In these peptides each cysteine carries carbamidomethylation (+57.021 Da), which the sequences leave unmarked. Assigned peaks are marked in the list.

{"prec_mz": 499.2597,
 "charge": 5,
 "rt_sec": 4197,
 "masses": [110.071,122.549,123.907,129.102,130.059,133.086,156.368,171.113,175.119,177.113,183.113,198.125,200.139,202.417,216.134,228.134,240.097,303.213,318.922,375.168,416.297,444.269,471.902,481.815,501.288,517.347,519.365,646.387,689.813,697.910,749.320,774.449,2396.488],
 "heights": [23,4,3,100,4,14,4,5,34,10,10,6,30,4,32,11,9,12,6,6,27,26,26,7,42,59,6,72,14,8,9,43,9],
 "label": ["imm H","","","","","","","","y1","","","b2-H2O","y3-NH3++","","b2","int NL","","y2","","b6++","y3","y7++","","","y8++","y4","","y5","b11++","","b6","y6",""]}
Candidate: SKEQM(ox)ELHHQNLNLQETLKR
Conf.: 98%
Chemical formula: C104H174N34O35S; Explained intensity: 66%; Bonds covered: 11 of 19; From protein: Oxidized low-density lipoprotein receptor 1 (OLR1, P78380); Taxon: Homo sapiens; Order not shown by the fragments: S1-K2, E3-E6, L7-N11

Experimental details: This sample is of Homo sapiens origin. Protease used: trypsin. Fragmentation | HCD.